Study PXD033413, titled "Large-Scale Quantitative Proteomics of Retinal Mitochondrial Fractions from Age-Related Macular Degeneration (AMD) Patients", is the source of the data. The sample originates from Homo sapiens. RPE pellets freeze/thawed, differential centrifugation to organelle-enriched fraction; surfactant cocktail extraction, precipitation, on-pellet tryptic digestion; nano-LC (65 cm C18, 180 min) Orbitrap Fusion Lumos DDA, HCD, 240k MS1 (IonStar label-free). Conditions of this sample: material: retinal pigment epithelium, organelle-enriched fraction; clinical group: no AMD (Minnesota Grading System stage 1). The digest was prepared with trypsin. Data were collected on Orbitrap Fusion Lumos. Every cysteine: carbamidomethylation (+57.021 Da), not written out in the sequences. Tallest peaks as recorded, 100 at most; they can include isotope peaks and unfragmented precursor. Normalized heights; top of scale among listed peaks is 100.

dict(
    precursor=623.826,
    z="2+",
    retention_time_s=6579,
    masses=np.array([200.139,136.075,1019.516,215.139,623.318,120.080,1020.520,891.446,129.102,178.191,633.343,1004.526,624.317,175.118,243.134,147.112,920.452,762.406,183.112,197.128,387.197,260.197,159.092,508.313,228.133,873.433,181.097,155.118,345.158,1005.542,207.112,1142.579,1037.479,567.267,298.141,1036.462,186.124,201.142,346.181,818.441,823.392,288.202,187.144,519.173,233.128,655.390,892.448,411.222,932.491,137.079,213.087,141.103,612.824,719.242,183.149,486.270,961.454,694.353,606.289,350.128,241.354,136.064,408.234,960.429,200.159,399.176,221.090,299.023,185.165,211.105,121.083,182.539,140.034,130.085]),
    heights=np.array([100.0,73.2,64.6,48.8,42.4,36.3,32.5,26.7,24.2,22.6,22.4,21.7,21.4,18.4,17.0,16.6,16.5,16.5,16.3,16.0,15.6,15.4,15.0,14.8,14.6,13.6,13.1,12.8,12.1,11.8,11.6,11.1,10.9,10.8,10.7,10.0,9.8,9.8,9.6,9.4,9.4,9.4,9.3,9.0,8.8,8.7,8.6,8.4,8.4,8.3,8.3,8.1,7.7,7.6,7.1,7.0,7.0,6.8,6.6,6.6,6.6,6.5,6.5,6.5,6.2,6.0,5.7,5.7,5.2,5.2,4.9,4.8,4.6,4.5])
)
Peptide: NISNYFTFIK [99%]
Modifications: none | Share of listed intensity explained: 41% | Bonds covered: 7 of 9 | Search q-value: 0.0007 | Protein's organism: Homo sapiens
What each peak is: a2 = 200.139 | immonium Y = 136.075 | y8 = 1019.516 | immonium F = 120.080 | y8+i = 1020.520 | y1-H2O = 129.102 | y1 = 147.112 | y2 = 260.197 | y4 = 508.313 | b2 = 228.133 | b3-NH3 = 298.141 | a2+i = 201.142 | y6 = 818.441 | y5 = 655.390 | y7 = 932.491 | immonium Y+i = 137.079 | b2-NH3 = 211.105 | immonium F+i = 121.083 | y1-NH3 = 130.085